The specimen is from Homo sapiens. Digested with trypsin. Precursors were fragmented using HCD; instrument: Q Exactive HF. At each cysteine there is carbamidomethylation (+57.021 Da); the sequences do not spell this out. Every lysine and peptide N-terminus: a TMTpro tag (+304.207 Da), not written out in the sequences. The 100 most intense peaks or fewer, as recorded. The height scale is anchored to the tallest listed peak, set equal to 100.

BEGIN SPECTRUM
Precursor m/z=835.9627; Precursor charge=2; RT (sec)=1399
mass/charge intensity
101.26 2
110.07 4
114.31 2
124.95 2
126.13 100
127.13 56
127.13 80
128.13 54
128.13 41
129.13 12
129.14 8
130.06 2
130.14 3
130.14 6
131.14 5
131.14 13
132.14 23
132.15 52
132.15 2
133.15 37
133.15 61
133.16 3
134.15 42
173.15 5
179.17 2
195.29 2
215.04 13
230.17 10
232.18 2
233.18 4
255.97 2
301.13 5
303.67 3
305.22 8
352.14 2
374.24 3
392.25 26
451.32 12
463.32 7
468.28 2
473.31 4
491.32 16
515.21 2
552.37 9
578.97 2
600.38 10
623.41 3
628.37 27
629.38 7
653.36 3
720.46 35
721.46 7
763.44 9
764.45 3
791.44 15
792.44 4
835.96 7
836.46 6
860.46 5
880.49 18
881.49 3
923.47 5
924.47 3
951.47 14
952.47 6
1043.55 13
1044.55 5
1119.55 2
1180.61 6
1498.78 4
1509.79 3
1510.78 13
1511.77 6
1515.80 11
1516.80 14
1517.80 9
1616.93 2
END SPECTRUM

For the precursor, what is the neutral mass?
The calculation (m/z − 1.00728) × 2 returns 1669.911 Da.

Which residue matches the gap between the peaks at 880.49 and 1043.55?
The distance between the peaks is 163.06, which fits the residue mass of tyrosine (Y), 163.06.

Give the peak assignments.
- 126.13: tag reporter
- 127.13: tag reporter
- 133.15: tag reporter
- 127.13: tag reporter
- 128.13: tag reporter
- 132.15: tag reporter
- 134.15: tag reporter
- 128.13: tag reporter
- 133.15: tag reporter
- 720.46: y_4
- 628.37: b_3
- 392.25: b_1
- 132.14: tag reporter
- 880.49: y_5
- 491.32: b_2
- 791.44: b_4
- 951.47: b_5
- 131.14: tag reporter
- 1043.55: y_6
- 451.32: y_1
- 129.13: tag reporter
- 600.38: a_3
- 552.37: y_2
- 763.44: a_4
- 129.14: tag reporter
- 305.22: cleaved tag
- 463.32: a_2
- 835.96: precursor²⁺
- 629.38: b_3 M+1
- 721.46: y_4 M+1
- 836.46: precursor²⁺ M+1
- 1180.61: y_7
- 130.14: tag reporter
- 952.47: b_5 M+1
- 1044.55: y_6 M+1
- 301.13: int. HY
- 131.14: tag reporter
- 473.31: b_2-H2O
- 792.44: b_4 M+1
- 110.07: imm. H
- 764.45: a_4 M+1
- 130.14: tag reporter
- 623.41: y_3
- 881.49: y_5 M+1
- 133.16: tag reporter
- 1119.55: b_7
- 132.15: tag reporter

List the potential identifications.
SVHYCPATK
Posterior probability: 0.99

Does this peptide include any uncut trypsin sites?
No site was missed.

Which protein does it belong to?
DNA replication licensing factor MCM3 (MCM3, P25205), residues 144 to 152.

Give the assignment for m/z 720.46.
The peak at m/z 720.46 is the ion y_4, which here means the last 4 residues (PATK), charge 1+.